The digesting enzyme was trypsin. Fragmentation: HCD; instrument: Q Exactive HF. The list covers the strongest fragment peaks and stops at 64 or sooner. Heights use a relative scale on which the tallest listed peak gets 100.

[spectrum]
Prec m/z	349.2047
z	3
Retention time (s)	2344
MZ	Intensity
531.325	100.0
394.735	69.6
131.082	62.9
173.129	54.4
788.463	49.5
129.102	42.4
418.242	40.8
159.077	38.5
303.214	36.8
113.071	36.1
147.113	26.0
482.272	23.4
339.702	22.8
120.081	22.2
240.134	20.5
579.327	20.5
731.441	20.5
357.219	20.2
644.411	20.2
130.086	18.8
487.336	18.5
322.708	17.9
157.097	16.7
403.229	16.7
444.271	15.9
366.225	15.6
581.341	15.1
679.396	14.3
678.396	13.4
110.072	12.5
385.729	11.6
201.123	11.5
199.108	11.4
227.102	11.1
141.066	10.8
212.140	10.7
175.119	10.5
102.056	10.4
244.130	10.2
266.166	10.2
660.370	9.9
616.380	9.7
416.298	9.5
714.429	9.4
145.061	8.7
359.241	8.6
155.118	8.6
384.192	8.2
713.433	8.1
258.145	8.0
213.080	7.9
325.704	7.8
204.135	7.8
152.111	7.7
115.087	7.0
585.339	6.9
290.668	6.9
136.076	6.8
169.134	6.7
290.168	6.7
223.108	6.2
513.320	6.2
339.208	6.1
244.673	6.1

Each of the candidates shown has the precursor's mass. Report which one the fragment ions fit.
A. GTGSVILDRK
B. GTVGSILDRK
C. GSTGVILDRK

The answer is B, GTVGSILDRK. b and y ions with a match: 10 for A, 15 for B and 9 for C.

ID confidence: almost certain, 99%
Fragment assignments: y1-H2O at 129.102; y1-NH3 at 130.086; a2 at 131.082; b2-H2O at 141.066; GS internal at 145.061; y1 at 147.113; y2^2+ at 152.111; VG internal at 157.097; b2 at 159.077; TV-CO internal at 173.129; TV internal at 201.123; b3-H2O at 240.134; VGS internal at 244.130; b3 at 258.145; y4^2+ at 266.166; y2 at 303.214; y5^2+ at 322.708; y6-H2O^2+ at 357.219; y6^2+ at 366.225; b5-H2O at 384.192; y7-H2O^2+ at 385.729; y7^2+ at 394.735; y3 at 418.242; y8^2+ at 444.271; y4 at 531.325; y5 at 644.411; y6-H2O at 713.433; y6 at 731.441; y7 at 788.463